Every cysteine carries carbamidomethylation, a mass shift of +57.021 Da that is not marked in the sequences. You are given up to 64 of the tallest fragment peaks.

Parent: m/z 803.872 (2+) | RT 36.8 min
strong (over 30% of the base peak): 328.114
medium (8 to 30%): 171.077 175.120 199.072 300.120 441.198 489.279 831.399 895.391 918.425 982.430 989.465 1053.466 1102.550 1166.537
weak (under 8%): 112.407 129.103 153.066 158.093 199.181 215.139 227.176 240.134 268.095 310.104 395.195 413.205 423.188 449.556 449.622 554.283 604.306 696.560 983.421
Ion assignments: 175.120 y1 | 489.279 y4 | 604.306 y5 | 895.391 y8 | 982.430 y9 | 1053.466 y10 | 199.072 b2 | 328.114 b3 | 441.198 b4 | 554.283 b5 | 158.093 y1-NH3 | 831.399 y8-CH4SO | 918.425 y9-CH4SO | 989.465 y10-CH4SO | 1102.550 y11-CH4SO | 310.104 b3-H2O | 423.188 b4-H2O | 171.077 a2 | 300.120 a3 | 413.205 a4 | 199.181 int IL-CO | 227.176 int IL
Rank 1: [Delta:H(2)C(2)]-DGEILASGSM[Oxidation]DNTVR
Estimated probability: 85%
Close rivals: something else, 15%
PTMs: an acetaldehyde adduct on the N-terminus and oxidation on M10
Bonds covered: 9 of 14
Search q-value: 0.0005
Protein: Transcription initiation factor TFIID subunit 5 (TAF5, Q15542)
Species: Homo sapiens
Neutral mass: 1605.729 Da

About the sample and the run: The sample analysed here came from Homo sapiens. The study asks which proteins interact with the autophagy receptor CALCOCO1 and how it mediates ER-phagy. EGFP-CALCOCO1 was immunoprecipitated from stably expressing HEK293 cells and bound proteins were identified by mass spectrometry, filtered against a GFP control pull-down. The sample: strain: Flp-In T-REx HEK293; material: cell lysate; genotype: stable expression of EGFP-CALCOCO1; treatment: bait: EGFP-CALCOCO1; extract: GFP immunoprecipitate. The sample was digested using trypsin. Note that the data were acquired on Q Exactive with HCD fragmentation.